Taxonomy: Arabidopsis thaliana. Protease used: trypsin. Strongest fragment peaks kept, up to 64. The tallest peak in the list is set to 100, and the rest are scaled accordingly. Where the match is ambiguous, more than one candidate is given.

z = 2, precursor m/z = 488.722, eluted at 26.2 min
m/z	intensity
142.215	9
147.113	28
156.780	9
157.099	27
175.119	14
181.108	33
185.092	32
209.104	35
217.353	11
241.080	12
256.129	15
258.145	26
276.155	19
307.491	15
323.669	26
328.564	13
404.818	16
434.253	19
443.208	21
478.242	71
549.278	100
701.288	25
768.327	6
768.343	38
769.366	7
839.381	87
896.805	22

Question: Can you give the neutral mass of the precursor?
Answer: 975.429 Da; that is (m/z − 1.00728) times 2.

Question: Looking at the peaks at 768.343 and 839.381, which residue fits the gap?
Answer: It works out to 71.038, which fits alanine (A) (residue mass 71.037).

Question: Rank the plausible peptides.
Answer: HAAYEEEK
Match probability: 99%

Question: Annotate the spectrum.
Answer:
839.381 → y(7)
768.343 → y(6)
209.104 → b(2)
181.108 → a(2)
147.113 → y(1)
258.145 → y(2)-H2O
701.288 → b(6)
443.208 → b(4)
276.155 → y(2)

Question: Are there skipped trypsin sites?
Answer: No site was missed.

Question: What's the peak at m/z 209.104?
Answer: At m/z 209.104 the ion is b(2), which denotes the first 2 residues (HA), charge 1+.

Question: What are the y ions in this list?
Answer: y1, y2, y6 and y7.

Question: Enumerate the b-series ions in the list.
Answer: b2, b4 and b6.